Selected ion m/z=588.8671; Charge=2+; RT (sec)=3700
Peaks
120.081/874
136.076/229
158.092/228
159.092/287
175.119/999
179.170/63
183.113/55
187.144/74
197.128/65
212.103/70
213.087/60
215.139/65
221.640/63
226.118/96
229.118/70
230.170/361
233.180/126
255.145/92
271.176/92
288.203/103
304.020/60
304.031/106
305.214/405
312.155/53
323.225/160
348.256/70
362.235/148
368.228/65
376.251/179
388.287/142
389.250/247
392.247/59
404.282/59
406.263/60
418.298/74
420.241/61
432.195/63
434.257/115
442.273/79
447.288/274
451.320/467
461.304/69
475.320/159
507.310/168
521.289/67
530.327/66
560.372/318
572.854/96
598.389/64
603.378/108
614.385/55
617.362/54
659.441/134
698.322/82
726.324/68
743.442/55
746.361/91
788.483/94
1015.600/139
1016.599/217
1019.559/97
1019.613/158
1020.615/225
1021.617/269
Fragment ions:
  175.12 y1
  288.20 y2
  389.25 y3
  617.36 y5
  376.25 b1
  447.29 b2
  560.37 b3
  659.44 b4
  788.48 b5
  158.09 y1-NH3
  271.18 y2-NH3
  348.26 a1
  305.21 whole tag
Plausible peptides:
- [+304.2071]-AAIVETLR, probability 99%
Elemental formula: C46[13C]7H94N12[15N]2O15
Theoretical neutral mass: 1175.7199 Da
Error: -0.2 ppm
Intensity explained: 32%
Taxon: Rattus norvegicus
Measured neutral mass: 1175.720 Da

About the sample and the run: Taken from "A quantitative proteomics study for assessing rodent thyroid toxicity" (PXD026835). This one is from Rattus norvegicus. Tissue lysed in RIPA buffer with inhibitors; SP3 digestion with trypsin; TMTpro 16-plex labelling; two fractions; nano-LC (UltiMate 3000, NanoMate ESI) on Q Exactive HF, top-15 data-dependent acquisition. Peptides were produced with trypsin as the protease. Acquisition: HCD on Q Exactive HF.